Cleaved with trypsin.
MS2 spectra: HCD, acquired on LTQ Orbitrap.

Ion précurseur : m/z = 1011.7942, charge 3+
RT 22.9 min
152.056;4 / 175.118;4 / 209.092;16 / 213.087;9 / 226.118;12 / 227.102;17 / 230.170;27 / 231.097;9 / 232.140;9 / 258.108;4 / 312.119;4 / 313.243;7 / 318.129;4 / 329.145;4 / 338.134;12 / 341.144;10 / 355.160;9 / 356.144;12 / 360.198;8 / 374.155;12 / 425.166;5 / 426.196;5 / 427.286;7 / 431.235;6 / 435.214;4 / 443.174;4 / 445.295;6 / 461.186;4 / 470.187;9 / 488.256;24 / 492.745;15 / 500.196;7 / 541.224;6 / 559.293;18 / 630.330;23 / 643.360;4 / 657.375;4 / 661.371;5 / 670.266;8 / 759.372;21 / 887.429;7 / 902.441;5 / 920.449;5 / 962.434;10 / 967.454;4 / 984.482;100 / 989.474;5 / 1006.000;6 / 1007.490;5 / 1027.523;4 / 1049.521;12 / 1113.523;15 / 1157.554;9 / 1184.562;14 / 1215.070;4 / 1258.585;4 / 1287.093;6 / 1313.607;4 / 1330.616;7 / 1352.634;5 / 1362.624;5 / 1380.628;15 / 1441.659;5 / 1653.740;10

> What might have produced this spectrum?
[+42.0106]-TTESGSDSESK[+229.1629]PDQEAEPQEAAGAQGR
Confidence: 99%

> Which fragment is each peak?
y1+ 175.118; int(PD) 213.087; int(PQ) 226.118; b2-H2O+ 227.102; intact tag 230.170; int(TE) 231.097; y2+ 232.140; int(QE) 258.108; int(TES) 318.129; int(QEA) 329.145; int(PDQ) 341.144; int(EPQ) 355.160; b3-H2O+ 356.144; y3+ 360.198; b3+ 374.155; int(AEPQ) 426.196; int(SK[+229.1629]-H2O) 427.286; y4+ 431.235; y9-H2O++ 435.214; b4-H2O+ 443.174; int(SK[+229.1629]) 445.295; b4+ 461.186; int(PDQE) 470.187; y5+ 488.256; y10++ 492.745; b5-H2O+ 500.196; int(PDQEA) 541.224; y6+ 559.293; y7+ 630.330; int(SK[+229.1629]PD) 657.375; int(SESK[+229.1629]) 661.371; int(PDQEAE) 670.266; y8+ 759.372; y9+ 887.429; y10-NH3+ 967.454; y10+ 984.482; y17++ 1006.000; y18++ 1049.521; y11+ 1113.523; y20++ 1157.554; y12+ 1184.562; y21++ 1215.070; y22++ 1258.585; y23++ 1287.093; y13+ 1313.607; y24++ 1330.616; a11+ 1352.634; b11-H2O+ 1362.624; b11+ 1380.628; y14+ 1441.659; y16+ 1653.740

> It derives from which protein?
Band 4.1-like protein 3 (EPB41L3, Q9Y2J2), residues 2 to 28.

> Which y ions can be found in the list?
y1, y2, y3, y4, y5, y6, y7, y8, y9, y10, y11, y12, y13, y14, y16, y17, y18, y20, y21, y22, y23 and y24.